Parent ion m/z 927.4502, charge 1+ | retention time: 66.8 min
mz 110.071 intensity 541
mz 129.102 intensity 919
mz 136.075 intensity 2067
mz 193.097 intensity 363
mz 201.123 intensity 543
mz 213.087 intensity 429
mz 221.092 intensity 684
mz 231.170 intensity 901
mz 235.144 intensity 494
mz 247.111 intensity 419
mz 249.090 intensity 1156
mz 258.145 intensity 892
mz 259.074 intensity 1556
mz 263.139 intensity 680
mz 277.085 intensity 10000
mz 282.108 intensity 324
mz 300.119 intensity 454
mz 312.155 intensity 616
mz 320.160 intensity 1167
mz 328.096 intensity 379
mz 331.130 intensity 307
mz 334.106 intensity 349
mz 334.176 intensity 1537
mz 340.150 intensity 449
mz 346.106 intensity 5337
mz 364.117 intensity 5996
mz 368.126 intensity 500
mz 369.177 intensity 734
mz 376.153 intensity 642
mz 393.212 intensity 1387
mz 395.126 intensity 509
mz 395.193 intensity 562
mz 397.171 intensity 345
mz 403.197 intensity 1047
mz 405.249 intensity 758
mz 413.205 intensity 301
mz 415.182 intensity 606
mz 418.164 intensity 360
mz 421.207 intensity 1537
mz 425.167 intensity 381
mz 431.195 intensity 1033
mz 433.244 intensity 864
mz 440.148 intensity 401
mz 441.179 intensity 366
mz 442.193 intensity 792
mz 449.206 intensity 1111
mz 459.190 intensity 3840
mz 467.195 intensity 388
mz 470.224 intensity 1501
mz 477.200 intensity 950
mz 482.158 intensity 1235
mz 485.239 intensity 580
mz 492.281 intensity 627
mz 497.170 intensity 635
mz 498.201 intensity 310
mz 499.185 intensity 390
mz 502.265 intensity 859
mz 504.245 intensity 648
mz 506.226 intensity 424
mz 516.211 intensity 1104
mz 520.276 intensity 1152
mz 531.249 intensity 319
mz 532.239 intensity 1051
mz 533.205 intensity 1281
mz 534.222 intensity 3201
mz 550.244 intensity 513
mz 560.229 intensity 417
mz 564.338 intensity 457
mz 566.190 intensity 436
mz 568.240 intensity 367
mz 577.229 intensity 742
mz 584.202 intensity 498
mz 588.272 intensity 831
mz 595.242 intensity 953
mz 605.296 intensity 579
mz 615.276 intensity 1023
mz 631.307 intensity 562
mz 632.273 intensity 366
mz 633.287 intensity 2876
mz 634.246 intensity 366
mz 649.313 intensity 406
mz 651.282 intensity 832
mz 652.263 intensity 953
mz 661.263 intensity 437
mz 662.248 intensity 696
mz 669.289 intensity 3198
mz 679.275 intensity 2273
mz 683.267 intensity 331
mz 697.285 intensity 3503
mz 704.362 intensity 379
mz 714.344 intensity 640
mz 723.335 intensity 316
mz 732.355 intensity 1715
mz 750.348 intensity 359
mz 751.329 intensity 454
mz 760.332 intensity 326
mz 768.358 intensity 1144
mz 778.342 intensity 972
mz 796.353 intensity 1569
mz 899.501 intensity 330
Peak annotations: 231.17 = y2; 564.34 = y5; 277.09 = b2; 364.12 = b3; 477.20 = b4; 534.22 = b5; 697.29 = b6; 796.35 = b7; 433.24 = y4-H2O; 213.09 = b2-CH4SO; 300.12 = b3-CH4SO; 413.21 = b4-CH4SO; 459.19 = b4-H2O; 470.22 = b5-CH4SO; 516.21 = b5-H2O; 633.29 = b6-CH4SO; 679.28 = b6-H2O; 732.36 = b7-CH4SO; 778.34 = b7-H2O; 249.09 = a2; 449.21 = a4; 506.23 = a5; 669.29 = a6; 768.36 = a7; 258.15 = int. SLG; 320.16 = int. GYV; 334.18 = int. LGY; 421.21 = int. SLGY; 136.08 = immonium Y
Best hit: M[Oxidation]ESLGYVL
Certainty: confident, 99%
Molecular formula: C41H66N8O14S
Monoisotopic mass: 926.4419 Da
Intensity explained: 54%
Cleavages seen: 6 of 7
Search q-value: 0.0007
Source protein: Casein kinase I isoform alpha (CSNK1A1, P48729)
Residues: 204-211
Protein's organism: Homo sapiens

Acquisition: The sample comes from Homo sapiens. Conditions of this sample: strain: LP-1; material: cell line MHC class I immunopeptides; extract: 50% acetonitrile C18 elution. Protease treatment was omitted before the peptides were measured. Fragment spectra were generated by HCD and measured on Q Exactive.